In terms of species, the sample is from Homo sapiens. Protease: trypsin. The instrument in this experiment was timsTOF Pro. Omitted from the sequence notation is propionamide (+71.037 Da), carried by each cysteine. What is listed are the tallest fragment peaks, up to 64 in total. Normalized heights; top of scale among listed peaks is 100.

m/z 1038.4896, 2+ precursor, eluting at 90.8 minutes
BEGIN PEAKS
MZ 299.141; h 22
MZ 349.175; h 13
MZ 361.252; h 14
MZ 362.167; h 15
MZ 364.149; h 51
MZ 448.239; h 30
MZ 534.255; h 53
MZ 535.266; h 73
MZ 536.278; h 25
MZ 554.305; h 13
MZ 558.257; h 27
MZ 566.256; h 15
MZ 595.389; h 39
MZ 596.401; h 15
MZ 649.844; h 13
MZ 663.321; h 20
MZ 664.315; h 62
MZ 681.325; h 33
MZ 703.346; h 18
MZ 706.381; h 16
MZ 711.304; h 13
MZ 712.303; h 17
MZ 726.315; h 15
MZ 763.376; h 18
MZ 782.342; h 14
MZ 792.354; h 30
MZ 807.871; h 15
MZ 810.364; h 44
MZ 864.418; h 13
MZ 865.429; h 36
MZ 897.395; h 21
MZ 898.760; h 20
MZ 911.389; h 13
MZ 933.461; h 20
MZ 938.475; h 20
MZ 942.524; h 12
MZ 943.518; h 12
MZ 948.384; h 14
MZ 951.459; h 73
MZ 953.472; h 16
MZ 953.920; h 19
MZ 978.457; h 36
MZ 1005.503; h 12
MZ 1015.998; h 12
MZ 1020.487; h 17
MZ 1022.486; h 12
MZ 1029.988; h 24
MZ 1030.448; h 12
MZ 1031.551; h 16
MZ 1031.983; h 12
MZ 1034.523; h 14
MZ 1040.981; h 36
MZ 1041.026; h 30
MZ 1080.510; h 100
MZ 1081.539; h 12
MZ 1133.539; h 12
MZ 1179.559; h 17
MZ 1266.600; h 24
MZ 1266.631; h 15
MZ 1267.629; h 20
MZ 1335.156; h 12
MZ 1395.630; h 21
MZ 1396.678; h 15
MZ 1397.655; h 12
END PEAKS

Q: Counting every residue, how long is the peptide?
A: 19 residues.

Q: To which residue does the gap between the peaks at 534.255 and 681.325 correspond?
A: The step is 147.070; phenylalanine (F) has residue mass 147.068 and matches it.

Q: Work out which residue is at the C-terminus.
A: It is lysine (K).

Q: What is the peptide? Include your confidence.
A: {"AVTFDFESVESTVESSVDK": "99%"}

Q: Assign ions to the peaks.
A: 364.149 -> int(TFD), 448.239 -> y(4), 534.255 -> b(5), 535.266 -> y(5), 663.321 -> b(6)-H2O, 664.315 -> y(6), 681.325 -> b(6), 763.376 -> y(7), 792.354 -> b(7)-H2O, 810.364 -> b(7), 864.418 -> y(8), 897.395 -> b(8), 933.461 -> y(9)-H2O, 951.459 -> y(9), 978.457 -> b(9)-H2O, 1029.988 -> precursor-NH3²⁺, 1080.510 -> y(10), 1179.559 -> y(11), 1266.600 -> y(12), 1395.630 -> y(13)

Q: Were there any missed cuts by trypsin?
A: None were missed.

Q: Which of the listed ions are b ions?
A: b5, b6, b7 and b8.

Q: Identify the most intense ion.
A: You are looking at y(10) at m/z 1080.510, which corresponds to the last 10 residues (ESTVESSVDK), charge 1+.